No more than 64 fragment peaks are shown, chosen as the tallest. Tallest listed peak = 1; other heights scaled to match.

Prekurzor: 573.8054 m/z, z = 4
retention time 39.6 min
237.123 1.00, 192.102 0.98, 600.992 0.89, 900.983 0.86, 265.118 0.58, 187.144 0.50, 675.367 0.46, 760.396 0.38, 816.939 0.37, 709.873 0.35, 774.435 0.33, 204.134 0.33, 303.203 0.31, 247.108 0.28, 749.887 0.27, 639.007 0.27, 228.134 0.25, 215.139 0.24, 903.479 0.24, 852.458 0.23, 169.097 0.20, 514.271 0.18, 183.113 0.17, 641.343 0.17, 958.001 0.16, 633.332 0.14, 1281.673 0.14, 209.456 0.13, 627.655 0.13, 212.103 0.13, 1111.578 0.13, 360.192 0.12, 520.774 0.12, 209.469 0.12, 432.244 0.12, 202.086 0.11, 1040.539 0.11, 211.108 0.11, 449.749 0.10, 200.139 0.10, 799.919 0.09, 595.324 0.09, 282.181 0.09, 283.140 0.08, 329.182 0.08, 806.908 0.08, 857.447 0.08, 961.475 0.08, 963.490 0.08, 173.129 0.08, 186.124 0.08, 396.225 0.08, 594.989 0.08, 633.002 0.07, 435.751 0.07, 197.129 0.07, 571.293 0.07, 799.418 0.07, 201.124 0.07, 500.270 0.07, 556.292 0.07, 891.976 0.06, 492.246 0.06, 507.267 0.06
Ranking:
1. YTINPALTHGIAHEVGSVEVGK - 99%
PTMs: none; Elemental formula: C102H162N28O32; Matched intensity: 75%; Bond coverage: 16 of 21; Source protein: Urease subunit alpha (ureC, Q0KCP6); Species: Cupriavidus necator; Precursor neutral mass: 2291.192 Da
Ions assigned: y2+ = 204.134, y3+ = 303.203, y4+ = 432.244, y7+ = 675.367, y8+ = 774.435, y9+ = 903.479, y10+ = 1040.539, y10++ = 520.774, y11+ = 1111.578, y11++ = 556.292, y13+ = 1281.673, y13++ = 641.343, y14++ = 709.873, y15++ = 760.396, y15+++ = 507.267, y16++ = 816.939, y17++ = 852.458, y18++ = 900.983, y18+++ = 600.992, y19++ = 958.001, y19+++ = 639.007, b2+ = 265.118, b4+ = 492.246, y2-H2O+ = 186.124, y7-H2O++ = 329.182, y18-H2O++ = 891.976, b2-H2O+ = 247.108, b3-H2O+ = 360.192, b5-H2O+ = 571.293, b8-NH3+ = 857.447, a2+ = 237.123, internal-PA = 169.097, internal-TI-CO = 187.144, internal-TI-H2O = 197.129, internal-IN-CO = 200.139, internal-NP = 212.103, internal-TI = 215.139, internal-IN = 228.134, internal-PAL = 282.181, internal-NPA = 283.140, internal-INPA = 396.225

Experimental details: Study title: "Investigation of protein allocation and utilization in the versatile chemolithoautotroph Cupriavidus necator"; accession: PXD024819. Organism: Cupriavidus necator H16. The protein sample was treated with trypsin for digestion. Measured on Q Exactive HF (HCD).